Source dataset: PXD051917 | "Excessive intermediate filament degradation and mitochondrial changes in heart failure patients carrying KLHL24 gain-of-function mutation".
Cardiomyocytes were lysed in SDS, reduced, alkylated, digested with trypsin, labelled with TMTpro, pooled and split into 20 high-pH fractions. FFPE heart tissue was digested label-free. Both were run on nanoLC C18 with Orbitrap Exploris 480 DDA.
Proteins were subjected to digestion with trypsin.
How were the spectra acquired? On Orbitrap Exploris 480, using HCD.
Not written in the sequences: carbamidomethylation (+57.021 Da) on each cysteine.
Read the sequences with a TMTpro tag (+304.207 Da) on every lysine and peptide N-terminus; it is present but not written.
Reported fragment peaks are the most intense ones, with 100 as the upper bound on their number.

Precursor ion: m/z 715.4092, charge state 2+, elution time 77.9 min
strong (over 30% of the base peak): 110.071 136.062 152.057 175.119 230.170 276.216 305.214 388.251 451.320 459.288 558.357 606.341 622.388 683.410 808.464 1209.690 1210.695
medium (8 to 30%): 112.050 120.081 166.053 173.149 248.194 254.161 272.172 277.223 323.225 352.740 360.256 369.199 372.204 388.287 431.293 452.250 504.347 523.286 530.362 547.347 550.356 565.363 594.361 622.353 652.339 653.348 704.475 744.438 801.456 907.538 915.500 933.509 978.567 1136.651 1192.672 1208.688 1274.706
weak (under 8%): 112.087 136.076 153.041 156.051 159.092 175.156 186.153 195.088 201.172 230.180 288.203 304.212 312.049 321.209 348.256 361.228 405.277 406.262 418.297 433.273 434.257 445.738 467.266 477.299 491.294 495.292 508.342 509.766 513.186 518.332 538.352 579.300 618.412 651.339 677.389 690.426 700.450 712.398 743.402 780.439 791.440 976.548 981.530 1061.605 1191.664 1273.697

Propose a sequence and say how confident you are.
M[+15.9949]AVWGNK
Estimated confidence: almost certain, 99%

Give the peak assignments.
* 159.092 = immonium W
* 305.214 = cleaved tag
* 451.320 = y_1
* 452.250 = b_1
* 459.288 = b_2-64
* 495.292 = a_2
* 523.286 = b_2
* 558.357 = b_3-64
* 565.363 = y_2
* 594.361 = a_3
* 622.353 = b_3
* 622.388 = y_3
* 683.410 = precursor-64^2
* 744.438 = b_4-64
* 791.440 = y_4-17
* 801.456 = b_5-64
* 808.464 = y_4
* 907.538 = y_5
* 915.500 = b_6-64
* 978.567 = y_6

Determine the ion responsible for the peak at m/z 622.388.
Ion y_3 is the peak at m/z 622.388: the last 3 residues (GNK), charge 1+.

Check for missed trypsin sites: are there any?
It has none.

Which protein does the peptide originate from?
Glutathione S-transferase Mu 1 (GSTM1, P09488), residues 212 to 218 (shared; other genes: 1).

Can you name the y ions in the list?
y1, y2, y3, y4, y5 and y6.